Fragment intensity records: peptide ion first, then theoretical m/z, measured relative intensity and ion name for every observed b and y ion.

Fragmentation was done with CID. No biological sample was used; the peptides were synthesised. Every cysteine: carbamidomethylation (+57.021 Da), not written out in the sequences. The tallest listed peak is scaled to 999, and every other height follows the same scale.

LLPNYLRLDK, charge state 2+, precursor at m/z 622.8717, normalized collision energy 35
227.175	14	b2
262.140	3	y2
322.708	1	y5 2+
324.228	1	b3
375.224	8	y3
404.240	1	y6 2+
438.271	1	b4
461.261	6	y7 2+
492.305	8	b8 2+
509.788	999	y8 2+
531.325	11	y4
549.819	1	b9 2+
566.330	35	y9 2+
601.334	4	b5
644.409	17	y5
714.419	3	b6
807.472	19	y6
870.520	6	b7
921.515	12	y7
983.604	6	b8
1018.568	114	y8
1098.631	20	b9
1131.652	1	y9

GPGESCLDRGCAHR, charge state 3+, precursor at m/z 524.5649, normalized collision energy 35
155.081	20	b2
175.119	17	y1
192.111	1	y3 2+
212.103	24	b3
272.126	2	y4 2+
300.637	1	y5 2+
312.178	4	y2
341.146	63	b4
378.688	88	y6 2+
383.215	11	y3
428.178	15	b5
486.714	11	b9 2+
492.743	60	y8 2+
515.225	15	b10 2+
543.246	4	y4
572.759	95	y9 2+
588.208	4	b6
595.240	7	b11 2+
600.267	23	y5
616.275	421	y10 2+
630.758	5	b12 2+
680.796	154	y11 2+
699.288	54	b13 2+
701.292	23	b7
709.307	999	y12 2+
756.368	5	y6
757.833	8	y13 2+
816.319	11	b8
871.395	1	y7
972.420	1	b9
984.479	1	y8
1029.442	1	b10
1260.510	1	b12

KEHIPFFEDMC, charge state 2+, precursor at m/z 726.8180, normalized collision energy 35
258.145	22	b2
303.174	1	b5 2+
310.089	73	y2
395.204	40	b3
425.116	26	y3
450.242	5	b7 2+
508.288	681	b4
514.764	10	b8 2+
554.159	33	y4
572.277	113	b9 2+
598.249	3	y9 2+
605.341	19	b5
637.797	184	b10 2+
701.227	64	y5
752.409	70	b6
848.295	22	y6
899.477	111	b7
945.348	999	y7
1028.520	96	b8
1058.432	57	y8
1143.547	155	b9
1195.491	31	y9
1274.587	151	b10
1324.534	8	y10

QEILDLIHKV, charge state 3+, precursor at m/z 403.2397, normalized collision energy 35
118.086	21	y1
192.124	28	y3 2+
246.181	59	y2
248.666	85	y4 2+
258.108	67	b2
305.208	893	y5 2+
362.721	985	y6 2+
371.193	133	b3
383.240	284	y3
419.263	853	y7 2+
475.805	999	y8 2+
484.277	6	b4
496.324	101	y4
540.327	45	y9 2+
545.816	348	b9 2+
599.304	143	b5
609.408	32	y5
712.388	55	b6
724.435	22	y6
837.519	8	y7

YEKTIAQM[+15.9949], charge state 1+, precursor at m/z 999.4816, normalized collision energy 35
293.113	7	b2
294.112	15	y2
365.149	87	y3
421.208	71	b3
478.233	110	y4
522.256	144	b4
579.281	151	y5
635.340	616	b5
706.377	578	b6
707.376	357	y6
834.436	999	b7
836.418	16	y7

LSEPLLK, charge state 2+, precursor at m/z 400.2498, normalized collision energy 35
147.113	34	y1
201.123	376	b2
260.197	56	y2
300.192	10	y5 2+
330.166	55	b3
343.708	13	y6 2+
373.281	14	y3
427.219	5	b4
470.334	541	y4
540.303	21	b5
599.376	999	y5
653.387	41	b6
686.408	641	y6

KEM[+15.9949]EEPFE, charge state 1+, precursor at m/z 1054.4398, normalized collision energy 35
295.129	4	y2
392.182	158	y3
405.180	41	b3
521.224	31	y4
534.223	61	b4
650.267	30	y5
663.265	776	b5
760.318	63	b6
797.302	47	y6
907.387	999	b7
926.345	55	y7

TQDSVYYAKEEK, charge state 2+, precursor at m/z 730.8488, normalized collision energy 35
230.114	107	b2
276.155	94	y2
345.140	154	b3
384.200	3	y6 2+
405.198	72	y3
432.173	56	b4
465.732	20	y7 2+
515.266	45	y8 2+
528.753	4	b9 2+
531.241	48	b5
533.293	158	y4
558.782	82	y9 2+
593.275	7	b10 2+
604.330	257	y5
616.296	200	y10 2+
657.796	51	b11 2+
680.325	75	y11 2+
694.304	40	b6
767.393	410	y6
857.368	32	b7
928.405	42	b8
930.457	999	y7
1029.525	201	y8
1056.500	33	b9
1116.557	361	y9
1185.542	241	b10
1231.584	623	y10
1314.585	123	b11
1359.643	1	y11

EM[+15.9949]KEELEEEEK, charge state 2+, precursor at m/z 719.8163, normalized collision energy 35
276.155	213	y2
277.085	58	b2
332.136	9	b5 2+
332.145	9	y5 2+
405.180	294	b3
405.198	294	y3
453.200	34	b7 2+
453.209	34	y7 2+
534.223	634	b4
534.241	634	y4
581.777	374	y9 2+
582.242	374	b9 2+
655.295	999	y10 2+
663.265	476	b5
663.283	476	y5
776.349	488	b6
776.367	488	y6
905.392	569	b7
905.410	569	y7
1034.435	639	b8
1034.452	639	y8
1162.547	359	y9
1163.477	298	b9
1292.520	145	b10
1309.583	8	y10

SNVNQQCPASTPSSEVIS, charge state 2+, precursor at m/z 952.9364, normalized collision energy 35
301.151	21	b3
318.202	9	y3
415.194	58	b4
447.245	8	y4
534.277	33	y5
543.252	122	b5
621.309	7	y6
671.311	379	b6
718.362	781	y7
819.409	737	y8
831.341	810	b7
906.441	343	y9
928.394	29	b8
977.479	13	y10
999.431	361	b9
1074.531	999	y11
1086.463	649	b10
1187.511	707	b11
1234.562	586	y12
1284.564	6	b12
1362.621	106	y13
1371.596	51	b13
1458.628	17	b14
1490.679	50	y14
1587.670	62	b15
1604.722	62	y15
1686.739	82	b16

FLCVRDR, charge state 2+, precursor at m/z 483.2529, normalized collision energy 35
175.119	460	y1
261.160	92	b2
273.161	34	y4 2+
290.146	79	y2
353.177	162	y5 2+
396.197	5	b6 2+
409.719	134	y6 2+
421.190	100	b3
446.247	24	y3
520.259	7	b4
545.315	30	y4
676.360	78	b5
705.346	78	y5
791.387	999	b6
818.430	11	y6

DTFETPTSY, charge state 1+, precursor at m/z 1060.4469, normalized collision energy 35
364.150	2	b3
370.161	11	y3
467.214	999	y4
493.193	12	b4
568.261	232	y5
594.241	152	b5
691.293	15	b6
697.304	42	y6
792.341	81	b7
844.372	89	y7
879.373	483	b8
945.420	7	y8

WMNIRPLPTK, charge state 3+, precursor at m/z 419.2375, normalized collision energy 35
147.113	23	y1
173.110	5	y3 2+
248.160	6	y2
278.179	14	y5 2+
318.127	94	b2
345.213	25	y3
351.181	105	b5 2+
356.229	20	y6 2+
399.708	51	b6 2+
412.771	165	y7 2+
432.170	5	b3
456.250	16	b7 2+
458.297	3	y4
469.793	999	y8 2+
535.313	983	y9 2+
545.254	16	b4
555.300	192	b9 2+
555.350	192	y5
701.355	4	b5
798.408	1	b6
824.535	2	y7
911.492	2	b7

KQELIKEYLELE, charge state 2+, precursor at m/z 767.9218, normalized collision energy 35
257.161	41	b2
261.145	129	y2
386.203	72	b3
390.187	45	y3
435.258	5	b7 2+
462.240	1	y7 2+
499.287	145	b4
503.271	53	y4
516.790	43	b8 2+
573.332	72	b9 2+
575.324	5	y9 2+
612.372	999	b5
637.853	475	b10 2+
666.334	77	y5
694.395	829	b11 2+
703.874	104	y11 2+
740.466	242	b6
795.377	34	y6
869.509	164	b7
923.472	442	y7
1032.572	221	b8
1036.556	197	y8
1145.656	406	b9
1149.640	136	y9
1274.699	316	b10
1278.683	196	y10
1387.783	20	b11
1406.741	130	y11